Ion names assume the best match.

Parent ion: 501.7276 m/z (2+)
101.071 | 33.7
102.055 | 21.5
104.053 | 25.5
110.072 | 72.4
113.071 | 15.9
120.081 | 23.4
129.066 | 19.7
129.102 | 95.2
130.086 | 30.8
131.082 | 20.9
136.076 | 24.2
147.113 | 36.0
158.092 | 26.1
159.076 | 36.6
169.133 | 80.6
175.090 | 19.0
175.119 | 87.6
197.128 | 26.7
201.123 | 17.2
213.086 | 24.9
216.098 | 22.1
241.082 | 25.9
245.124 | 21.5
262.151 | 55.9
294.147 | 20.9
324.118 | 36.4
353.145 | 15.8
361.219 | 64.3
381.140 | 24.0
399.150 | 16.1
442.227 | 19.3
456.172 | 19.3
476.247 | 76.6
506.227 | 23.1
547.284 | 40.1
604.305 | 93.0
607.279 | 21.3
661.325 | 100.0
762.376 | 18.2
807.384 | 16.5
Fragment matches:
101.07	imm(Q)
102.06	imm(E)
129.07	internal GA
131.08	internal TG-CO
158.09	y1-NH3
159.08	internal TG
175.12	y1
213.09	a2
216.10	internal TGG
241.08	b2
245.12	y2-NH3
262.15	y2
324.12	b3-H2O
361.22	y3
381.14	b4-H2O
399.15	b4
456.17	b5
476.25	y4
547.28	y5
604.31	y6
661.33	y7
762.38	y8
Top hit: [Gln->pyro-Glu]-QETGGADVSR (0.99)
PTMs: cyclisation to pyroglutamate on the N-terminus
Error: -0.8 ppm
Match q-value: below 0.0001
Protein match: ATP-dependent protease ATPase subunit HslU (hslU, Q7WQZ4)
Position in protein: 266-275
Observed mass: 1001.441 Da

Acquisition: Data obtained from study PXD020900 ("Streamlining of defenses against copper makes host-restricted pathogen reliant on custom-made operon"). The specimen is from Bordetella bronchiseptica. Experimental condition: material: cells; medium: Stainer-Scholte medium. Enzyme used for proteolysis: trypsin. The measurements were made on Q Exactive.